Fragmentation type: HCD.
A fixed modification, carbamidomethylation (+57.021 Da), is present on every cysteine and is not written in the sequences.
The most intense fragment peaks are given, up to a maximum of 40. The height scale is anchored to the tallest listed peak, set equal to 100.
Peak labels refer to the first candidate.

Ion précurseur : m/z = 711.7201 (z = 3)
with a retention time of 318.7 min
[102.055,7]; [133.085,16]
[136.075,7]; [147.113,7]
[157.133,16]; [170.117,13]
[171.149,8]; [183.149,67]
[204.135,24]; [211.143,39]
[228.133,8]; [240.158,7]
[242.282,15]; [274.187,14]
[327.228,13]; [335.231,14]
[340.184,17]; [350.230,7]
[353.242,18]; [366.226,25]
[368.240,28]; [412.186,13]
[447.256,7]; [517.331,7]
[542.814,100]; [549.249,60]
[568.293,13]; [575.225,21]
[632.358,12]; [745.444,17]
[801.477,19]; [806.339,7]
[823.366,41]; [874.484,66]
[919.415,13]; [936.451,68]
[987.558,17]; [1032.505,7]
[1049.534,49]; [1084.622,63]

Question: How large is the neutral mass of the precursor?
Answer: The calculation (m/z − 1.00728) × 3 returns 2132.138 Da.

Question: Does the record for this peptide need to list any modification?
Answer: No, nothing to report.

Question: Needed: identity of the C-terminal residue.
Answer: The residue is lysine (K).

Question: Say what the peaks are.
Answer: 147.113 y1, 204.135 y2, 517.331 y5, 632.358 y6, 745.444 y7, 874.484 y8, 1084.622 y10, 542.814 y10++, 228.133 b2, 823.366 b7, 412.186 b7++, 936.451 b8, 1049.534 b9, 806.339 b7-NH3, 919.415 b8-NH3, 1032.505 b9-NH3, 183.149 int. LP-CO, 211.143 int. LP, 340.184 int. PIE, 568.293 int. PIELD, 102.055 imm. E

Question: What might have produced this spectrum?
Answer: NINHNTELLPIELDTLVGK
Certainty: 99%
Other candidates: n/a

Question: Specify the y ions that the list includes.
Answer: y1, y2, y5, y6, y7, y8 and y10.

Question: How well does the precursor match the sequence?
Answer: The mass error is -4.3 ppm, as the calculated m/z is 711.7232.